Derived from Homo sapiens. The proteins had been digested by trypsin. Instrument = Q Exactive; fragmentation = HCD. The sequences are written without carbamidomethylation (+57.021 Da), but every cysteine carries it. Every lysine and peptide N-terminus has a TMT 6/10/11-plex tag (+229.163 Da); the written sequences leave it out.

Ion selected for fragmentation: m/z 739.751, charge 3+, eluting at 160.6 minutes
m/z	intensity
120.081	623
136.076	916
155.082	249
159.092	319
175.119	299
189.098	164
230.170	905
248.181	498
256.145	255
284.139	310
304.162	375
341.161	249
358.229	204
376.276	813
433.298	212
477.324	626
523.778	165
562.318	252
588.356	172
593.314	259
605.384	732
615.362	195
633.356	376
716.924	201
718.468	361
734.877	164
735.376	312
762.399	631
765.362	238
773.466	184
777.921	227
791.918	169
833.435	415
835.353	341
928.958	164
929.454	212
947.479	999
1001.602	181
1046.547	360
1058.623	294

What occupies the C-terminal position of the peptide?
Lysine, written K.

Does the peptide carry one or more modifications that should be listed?
Affirmative: deamidation on Q5.

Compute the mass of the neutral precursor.
By the relation M = (m/z − 1.00728) × 3, M is 2216.231 Da.

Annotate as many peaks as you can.
m/z 376.276: y1 +K
m/z 477.324: y2 +T
m/z 605.384: y3 +Q
m/z 718.468: y4 +I
m/z 1001.602: y6 +PW
m/z 1058.623: y7 +G
m/z 358.229: b1 +Q
m/z 562.318: b3 +FG
m/z 633.356: b4 +A
m/z 762.399: b5 +Q(deam)
m/z 833.435: b6 +A
m/z 947.479: b7 +N
m/z 1046.547: b8 +V
m/z 588.356: y3-NH3
m/z 155.082: internal GP
m/z 256.145: internal PW-CO
m/z 284.139: internal PW
m/z 341.161: internal GPW
m/z 120.081: imm. F
m/z 159.092: imm. W
m/z 230.170: whole tag

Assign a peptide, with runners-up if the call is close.
QFGAQ(deam)ANVIGPWIQTK
Confidence: 99%
Other contenders: none in contention

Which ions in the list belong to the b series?
b1, b3, b4, b5, b6, b7 and b8.

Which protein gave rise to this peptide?
Alpha-actinin-1 (ACTN1, P12814), residues 634 to 649.

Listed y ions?
y1, y2, y3, y4, y6 and y7.

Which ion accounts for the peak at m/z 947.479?
The identity of the m/z 947.479 peak is b7: the first 7 residues (QFGAQAN), charge 1+.